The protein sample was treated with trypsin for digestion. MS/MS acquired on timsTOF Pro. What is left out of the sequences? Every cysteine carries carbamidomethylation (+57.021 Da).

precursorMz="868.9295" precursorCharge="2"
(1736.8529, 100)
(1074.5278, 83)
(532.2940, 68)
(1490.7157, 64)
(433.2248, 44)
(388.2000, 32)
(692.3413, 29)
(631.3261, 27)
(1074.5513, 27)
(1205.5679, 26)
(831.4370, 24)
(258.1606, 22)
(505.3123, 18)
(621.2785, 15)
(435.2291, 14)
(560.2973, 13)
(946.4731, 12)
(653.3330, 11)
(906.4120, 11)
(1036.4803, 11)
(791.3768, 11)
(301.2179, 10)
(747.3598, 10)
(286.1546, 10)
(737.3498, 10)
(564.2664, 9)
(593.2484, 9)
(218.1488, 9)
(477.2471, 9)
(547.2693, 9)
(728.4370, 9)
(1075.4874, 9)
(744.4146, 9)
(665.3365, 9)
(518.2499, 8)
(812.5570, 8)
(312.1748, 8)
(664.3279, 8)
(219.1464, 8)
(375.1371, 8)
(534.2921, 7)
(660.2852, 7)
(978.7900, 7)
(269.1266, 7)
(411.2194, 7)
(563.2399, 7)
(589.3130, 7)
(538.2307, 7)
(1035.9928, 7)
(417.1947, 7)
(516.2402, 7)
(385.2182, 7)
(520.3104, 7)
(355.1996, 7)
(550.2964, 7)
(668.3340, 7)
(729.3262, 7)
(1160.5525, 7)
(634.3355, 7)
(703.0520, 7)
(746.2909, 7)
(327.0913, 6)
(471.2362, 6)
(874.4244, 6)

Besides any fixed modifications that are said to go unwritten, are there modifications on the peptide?
No, nothing to report.

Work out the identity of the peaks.
y2 +HR at 312.1748 | y4 +TF at 560.2973 | y5 +A at 631.3261 | y6 +L at 744.4146 | y7 +S at 831.4370 | y8 +D at 946.4731 | y10 +GA at 1074.5278 | y11 +M at 1205.5679 | y13 +WV at 1490.7157 | b3 +FVW at 433.2248 | b4 +V at 532.2940 | b7 +MGA at 791.3768 | b8 +D at 906.4120 | y13-NH3^2+ at 737.3498 | a2 at 219.1464 | p at 1736.8529 | int(VW-CO) at 258.1606 | int(VW) at 286.1546 | int(WVM) at 417.1947

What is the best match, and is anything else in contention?
- FVWVMGADSLATFHR	near certain

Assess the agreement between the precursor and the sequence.
Referenced to the computed m/z of 868.9325, the error is -3.5 ppm.

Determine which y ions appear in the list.
y2, y4, y5, y6, y7, y8, y10, y11 and y13.

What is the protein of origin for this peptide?
Probable nicotinate-nucleotide adenylyltransferase (nadD, A0A0H3CBV3), residues 126 to 140.

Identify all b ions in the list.
b3, b4, b7 and b8.